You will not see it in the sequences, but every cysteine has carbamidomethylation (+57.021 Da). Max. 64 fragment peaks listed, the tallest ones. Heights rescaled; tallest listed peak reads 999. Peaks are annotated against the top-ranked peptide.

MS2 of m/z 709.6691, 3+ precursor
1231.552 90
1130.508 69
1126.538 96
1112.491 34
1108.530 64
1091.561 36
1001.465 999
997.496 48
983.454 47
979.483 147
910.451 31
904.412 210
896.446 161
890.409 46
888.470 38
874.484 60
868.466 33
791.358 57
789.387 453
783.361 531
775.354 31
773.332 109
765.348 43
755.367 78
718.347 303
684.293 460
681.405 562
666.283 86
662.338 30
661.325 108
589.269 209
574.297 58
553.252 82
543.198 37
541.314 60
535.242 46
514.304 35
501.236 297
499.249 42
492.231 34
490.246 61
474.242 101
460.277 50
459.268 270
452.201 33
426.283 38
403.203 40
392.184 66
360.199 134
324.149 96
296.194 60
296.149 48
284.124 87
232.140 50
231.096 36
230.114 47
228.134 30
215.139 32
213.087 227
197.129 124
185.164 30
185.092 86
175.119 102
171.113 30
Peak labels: y1 175.119, y2 232.140, y4 360.199, y5 459.268, y6 574.297, y7 661.325, y8 718.347, y9 789.387, y10 904.412, y11 1001.465, y11++ 501.236, y12 1130.508, y13 1231.552, b2 324.149, b4 452.201, b5 553.252, b6 684.293, b7 783.361, b7++ 392.184, b8 896.446, b9 997.496, b9++ 499.249, b10 1126.538, y11-H2O 983.454, y11-H2O++ 492.231, y12-H2O 1112.491, b5-H2O 535.242, b6-H2O 666.283, b7-H2O 765.348, b9-H2O 979.483, b9-H2O++ 490.246, b10-H2O 1108.530, a2 296.149, a7 755.367, int(PD-CO) 185.092, int(LT-H2O) 197.129, int(PD) 213.087, int(LT) 215.139, int(VGA) 228.134, int(GAT) 230.114, int(TE) 231.096, int(PDA) 284.124, int(ATMV) 403.203
Shortlist:
* HWGATMVLTEPDAGSDVGAGR (prob. 99%)
Calculated monoisotopic mass: 2125.9851 Da
Intensity explained: 79%
Source protein: Broad-specificity linear acyl-CoA dehydrogenase FadE5 (FRAAL0066, Q0RUJ1)
Position in protein: 208-228
Neutral mass: 2125.985 Da

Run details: The sample was obtained from Frankia alni ACN14a. Sample details: strain: ACN14a. Peptides were generated by digestion with trypsin. Acquisition was done on Q Exactive.